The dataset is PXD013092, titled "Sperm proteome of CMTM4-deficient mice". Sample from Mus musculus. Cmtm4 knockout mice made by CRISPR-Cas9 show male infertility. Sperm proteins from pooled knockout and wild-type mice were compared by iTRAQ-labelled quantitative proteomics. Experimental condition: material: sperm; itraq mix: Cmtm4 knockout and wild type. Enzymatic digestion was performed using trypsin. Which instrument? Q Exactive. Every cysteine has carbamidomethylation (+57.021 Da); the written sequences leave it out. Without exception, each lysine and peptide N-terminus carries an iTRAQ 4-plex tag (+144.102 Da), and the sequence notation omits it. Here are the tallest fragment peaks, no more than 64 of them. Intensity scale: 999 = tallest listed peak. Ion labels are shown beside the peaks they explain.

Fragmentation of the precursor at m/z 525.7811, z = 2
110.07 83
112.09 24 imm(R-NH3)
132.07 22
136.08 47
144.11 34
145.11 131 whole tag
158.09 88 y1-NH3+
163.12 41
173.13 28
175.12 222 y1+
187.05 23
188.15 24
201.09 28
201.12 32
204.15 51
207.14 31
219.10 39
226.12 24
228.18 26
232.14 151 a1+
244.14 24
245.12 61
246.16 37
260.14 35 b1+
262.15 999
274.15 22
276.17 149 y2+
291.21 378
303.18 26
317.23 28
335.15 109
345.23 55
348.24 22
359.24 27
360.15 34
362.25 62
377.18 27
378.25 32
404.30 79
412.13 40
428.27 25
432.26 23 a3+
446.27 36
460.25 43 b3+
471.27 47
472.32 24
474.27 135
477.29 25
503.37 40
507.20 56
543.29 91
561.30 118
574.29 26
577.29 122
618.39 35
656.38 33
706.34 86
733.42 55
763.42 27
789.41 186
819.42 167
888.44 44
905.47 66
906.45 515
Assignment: DSLISDTR (prob. 55%); or SLEDLSSR (prob. 10%)
The fragments do not clearly separate these candidates.